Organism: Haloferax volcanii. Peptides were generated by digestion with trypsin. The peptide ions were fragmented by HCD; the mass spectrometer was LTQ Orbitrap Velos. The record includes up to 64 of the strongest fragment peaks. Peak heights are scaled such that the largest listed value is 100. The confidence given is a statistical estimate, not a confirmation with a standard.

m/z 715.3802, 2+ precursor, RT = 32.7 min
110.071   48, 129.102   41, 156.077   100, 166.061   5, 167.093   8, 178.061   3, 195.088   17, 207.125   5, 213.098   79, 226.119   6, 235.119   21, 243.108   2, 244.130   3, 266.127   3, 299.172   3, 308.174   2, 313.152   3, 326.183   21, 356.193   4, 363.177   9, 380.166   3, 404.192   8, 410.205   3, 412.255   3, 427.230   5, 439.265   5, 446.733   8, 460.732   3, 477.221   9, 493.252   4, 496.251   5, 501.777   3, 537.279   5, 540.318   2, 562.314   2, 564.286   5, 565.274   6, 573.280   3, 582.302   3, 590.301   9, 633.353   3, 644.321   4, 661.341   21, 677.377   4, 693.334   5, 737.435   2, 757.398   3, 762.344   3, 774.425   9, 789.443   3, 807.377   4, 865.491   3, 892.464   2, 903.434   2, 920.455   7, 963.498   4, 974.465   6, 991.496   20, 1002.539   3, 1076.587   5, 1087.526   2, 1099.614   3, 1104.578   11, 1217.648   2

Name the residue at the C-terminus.
Histidine (H)

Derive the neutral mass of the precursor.
(m/z − 1.00728) × 2 = 1428.746 Da.

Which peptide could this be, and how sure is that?
SDKPHQNLAIIGH (0.99)

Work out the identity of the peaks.
y1 (156.08), y2 (213.10), y3 (326.18), y4 (439.27), y7 (737.44), y8 (865.49), y9 (1002.54), y9^2+ (501.78), y10 (1099.61), b5 (565.27), b6 (693.33), b7 (807.38), b7^2+ (404.19), b8 (920.46), b8^2+ (460.73), b9 (991.50), b9^2+ (496.25), b10 (1104.58), b11 (1217.65), y2-H2O (195.09), y3-H2O (308.17), b3-H2O (313.15), b4-H2O (410.21), b8-NH3 (903.43), b9-NH3 (974.47), a5 (537.28), a8 (892.46), a9 (963.50), a10 (1076.59), int(PH-CO) (207.13), int(PH) (235.12), int(QN) (243.11), int(DK) (244.13), int(NLA) (299.17), int(QNL) (356.19), int(PHQ) (363.18), int(HQN) (380.17), int(NLAI) (412.26), int(QNLA) (427.23), int(PHQN) (477.22), int(HQNL) (493.25), int(PHQNL) (590.30), int(PHQNLA) (661.34), immonium H (110.07)

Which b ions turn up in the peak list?
b5, b6, b7, b8, b9, b10 and b11.

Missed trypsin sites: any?
Zero missed sites.